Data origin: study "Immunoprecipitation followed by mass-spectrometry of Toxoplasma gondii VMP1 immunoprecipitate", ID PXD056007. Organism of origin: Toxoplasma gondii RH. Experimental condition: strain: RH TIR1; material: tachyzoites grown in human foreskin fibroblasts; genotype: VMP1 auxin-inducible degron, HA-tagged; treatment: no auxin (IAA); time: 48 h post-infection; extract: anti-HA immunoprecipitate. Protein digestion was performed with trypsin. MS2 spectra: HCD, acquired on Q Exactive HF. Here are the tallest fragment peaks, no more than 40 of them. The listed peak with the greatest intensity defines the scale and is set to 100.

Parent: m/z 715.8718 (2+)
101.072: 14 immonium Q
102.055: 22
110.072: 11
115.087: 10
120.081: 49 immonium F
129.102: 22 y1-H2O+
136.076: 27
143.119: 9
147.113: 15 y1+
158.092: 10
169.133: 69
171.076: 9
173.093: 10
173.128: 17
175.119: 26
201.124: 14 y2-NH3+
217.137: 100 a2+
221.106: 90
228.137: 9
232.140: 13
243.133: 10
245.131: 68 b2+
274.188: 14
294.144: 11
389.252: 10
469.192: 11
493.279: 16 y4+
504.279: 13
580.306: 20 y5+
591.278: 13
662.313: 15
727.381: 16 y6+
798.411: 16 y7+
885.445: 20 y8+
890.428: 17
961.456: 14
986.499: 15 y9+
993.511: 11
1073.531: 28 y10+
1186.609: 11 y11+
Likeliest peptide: LMLSTSAFSFQAK
Confidence: very strong
Modifications: none
Calculated mass: 1429.7275 Da
Precursor mass error: +1.1 ppm
Intensity explained: 47%
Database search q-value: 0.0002
Protein match: Dense granule protein GRA12 (BN1205_082410, B9QDT9)
Protein positions: 266-278
Organism: Toxoplasma gondii
Neutral mass: 1429.729 Da
Order taken from the database: L1-M2, F10-A12